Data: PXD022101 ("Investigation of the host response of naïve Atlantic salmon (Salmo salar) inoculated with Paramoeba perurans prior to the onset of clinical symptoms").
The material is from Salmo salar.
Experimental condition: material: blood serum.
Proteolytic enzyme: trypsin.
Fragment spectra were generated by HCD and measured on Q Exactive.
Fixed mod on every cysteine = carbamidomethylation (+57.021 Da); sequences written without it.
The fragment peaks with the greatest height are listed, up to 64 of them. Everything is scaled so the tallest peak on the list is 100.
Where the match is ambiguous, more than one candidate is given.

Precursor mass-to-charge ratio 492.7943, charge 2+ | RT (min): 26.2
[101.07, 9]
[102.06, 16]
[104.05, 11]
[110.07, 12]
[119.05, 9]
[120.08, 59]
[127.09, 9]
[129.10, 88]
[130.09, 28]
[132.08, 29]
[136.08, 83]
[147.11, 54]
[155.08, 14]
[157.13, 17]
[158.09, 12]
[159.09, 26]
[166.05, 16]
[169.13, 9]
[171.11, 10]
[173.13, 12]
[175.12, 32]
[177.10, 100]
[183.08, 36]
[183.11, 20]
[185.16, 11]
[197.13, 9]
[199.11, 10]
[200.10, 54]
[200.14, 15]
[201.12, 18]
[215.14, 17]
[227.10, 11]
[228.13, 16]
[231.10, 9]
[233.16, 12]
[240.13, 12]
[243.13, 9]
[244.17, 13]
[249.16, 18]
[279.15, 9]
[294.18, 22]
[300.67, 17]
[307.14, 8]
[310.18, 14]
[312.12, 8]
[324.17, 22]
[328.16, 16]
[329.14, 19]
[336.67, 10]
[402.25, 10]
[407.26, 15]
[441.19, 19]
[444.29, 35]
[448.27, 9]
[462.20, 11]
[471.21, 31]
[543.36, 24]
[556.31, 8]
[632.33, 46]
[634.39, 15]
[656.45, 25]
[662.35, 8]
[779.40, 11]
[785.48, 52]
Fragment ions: 101.07 [Imm-Q], 102.06 [Imm-E], 158.09 [y1-NH3], 175.12 [y1], 183.08 [b2-NH3], 200.10 [b2], 312.12 [b3-NH3], 329.14 [b3], 444.29 [y4], 448.27 [y8-H2O^2], 543.36 [y5], 656.45 [y6], 785.48 [y7]
Proposed sequence: AQELVGVIR
ID confidence: 99%
Elemental formula: C43H77N13O13 | Backbone bonds with an ion: 5 of 8 | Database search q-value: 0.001 | Neutral mass: 983.574 Da | Order not shown by the fragments: A1-Q2, G6-I8